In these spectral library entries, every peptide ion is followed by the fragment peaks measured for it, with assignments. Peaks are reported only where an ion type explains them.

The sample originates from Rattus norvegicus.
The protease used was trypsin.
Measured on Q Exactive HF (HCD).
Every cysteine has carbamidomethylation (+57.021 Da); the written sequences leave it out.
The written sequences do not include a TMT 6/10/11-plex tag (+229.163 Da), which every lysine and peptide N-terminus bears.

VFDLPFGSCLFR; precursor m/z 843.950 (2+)
* 112.0875, 29 immonium R-NH3
* 120.0810, 88 immonium F
* 133.0434, 35 immonium C(cam)
* 158.0927, 38 y(1)-NH3
* 175.1194, 223 y(1)
* 230.1708, 420 intact tag
* 301.2444, 254 a(1)
* 305.1615, 48 y(2)-NH3
* 322.1893, 26 y(2)
* 329.2392, 370 b(1)
* 435.2745, 23 y(3)
* 448.3166, 20 a(2)
* 476.3075, 94 b(2)
* 591.3351, 999 b(3)
* 704.4206, 289 b(4)
* 739.3627, 34 y(6)
* 834.9420, 42 precursor-H2O++
* 835.4499, 61 precursor-H2O++ iso1
* 948.5406, 41 b(6)
* 983.4788, 386 y(8)
* 1005.5611, 45 b(7)
* 1078.5508, 21 y(9)-H2O
* 1092.5852, 37 b(8)
* 1096.5645, 571 y(9)
* 1211.5894, 85 y(10)
* 1234.6045, 22 b(9)-H2O
* 1252.6152, 29 b(9)
* 1358.6598, 251 y(11)
* 1365.7058, 36 b(10)
Est. probability: 99%

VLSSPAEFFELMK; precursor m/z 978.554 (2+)
* 230.1705, 974 intact tag
* 301.2458, 454 a(1)
* 329.2409, 999 b(1)
* 376.2770, 632 y(1)
* 385.2099, 225 int(LSSP)
* 442.3242, 753 b(2)
* 507.3193, 351 y(2)
* 529.3584, 592 b(3)
* 616.3889, 738 b(4)
* 620.4037, 367 y(3)
* 749.4453, 350 y(4)
* 913.5284, 424 b(7)
* 1043.5868, 261 y(6)
* 1340.7178, 521 y(9)
* 1514.7761, 263 y(11)
* 1515.7700, 318 y(11) iso1
* 1627.8568, 326 y(12)
Est. probability: 99%

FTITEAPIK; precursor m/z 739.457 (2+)
* 120.0811, 77 immonium F
* 230.1705, 999 intact tag
* 376.2763, 632 y(1)
* 377.2346, 147 b(1)
* 478.2868, 115 b(2)
* 586.4147, 250 y(3)
* 591.3723, 87 b(3)
* 657.4522, 272 y(4)
* 692.4214, 65 b(4)
* 887.5478, 107 y(6)
* 892.4990, 152 b(6)
Est. probability: 99%